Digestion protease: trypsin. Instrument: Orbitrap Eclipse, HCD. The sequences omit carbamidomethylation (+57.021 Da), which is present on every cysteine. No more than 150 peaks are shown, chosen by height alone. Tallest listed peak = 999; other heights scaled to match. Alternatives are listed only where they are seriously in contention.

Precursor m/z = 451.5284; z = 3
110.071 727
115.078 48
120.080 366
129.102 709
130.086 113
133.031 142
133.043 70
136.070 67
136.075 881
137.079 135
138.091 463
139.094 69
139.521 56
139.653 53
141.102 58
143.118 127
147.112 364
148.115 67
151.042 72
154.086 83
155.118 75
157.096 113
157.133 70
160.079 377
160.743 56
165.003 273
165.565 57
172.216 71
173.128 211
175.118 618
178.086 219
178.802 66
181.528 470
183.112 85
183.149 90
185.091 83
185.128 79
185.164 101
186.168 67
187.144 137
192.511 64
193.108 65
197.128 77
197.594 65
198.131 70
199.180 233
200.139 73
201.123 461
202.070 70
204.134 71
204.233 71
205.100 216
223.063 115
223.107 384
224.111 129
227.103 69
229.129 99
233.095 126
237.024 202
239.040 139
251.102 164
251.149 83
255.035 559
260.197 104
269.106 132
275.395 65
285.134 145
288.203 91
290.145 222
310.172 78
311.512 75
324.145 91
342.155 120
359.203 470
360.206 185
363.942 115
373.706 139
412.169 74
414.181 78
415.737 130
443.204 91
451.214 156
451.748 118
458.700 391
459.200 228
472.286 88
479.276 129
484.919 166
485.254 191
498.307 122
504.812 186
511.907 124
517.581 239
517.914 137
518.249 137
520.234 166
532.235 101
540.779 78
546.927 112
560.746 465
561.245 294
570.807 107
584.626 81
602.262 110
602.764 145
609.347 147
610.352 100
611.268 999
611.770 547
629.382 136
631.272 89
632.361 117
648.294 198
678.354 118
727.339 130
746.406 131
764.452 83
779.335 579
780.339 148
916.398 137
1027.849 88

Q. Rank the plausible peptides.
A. MTGFHMQTEDR
Est. probability: 99%
Not ruled out: none

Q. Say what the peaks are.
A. 110.071 (imm(H)) | 120.080 (imm(F)) | 175.118 (y1) | 205.100 (a2) | 233.095 (b2) | 290.145 (y2) | 342.155 (internal-GFH) | 443.204 (internal-TGFH) | 458.700 (y7++) | 459.200 (y7++ isotope) | 520.234 (y4) | 532.235 (y8++) | 560.746 (y9++) | 561.245 (y9++ isotope) | 602.262 (y10-H2O++) | 602.764 (y10-H2O++ isotope) | 611.268 (y10++) | 611.770 (y10++ isotope) | 631.272 (y5-NH3) | 648.294 (y5) | 779.335 (y6) | 780.339 (y6 isotope) | 916.398 (y7)

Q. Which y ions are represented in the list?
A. y1, y2, y4, y5, y6, y7, y8, y9 and y10.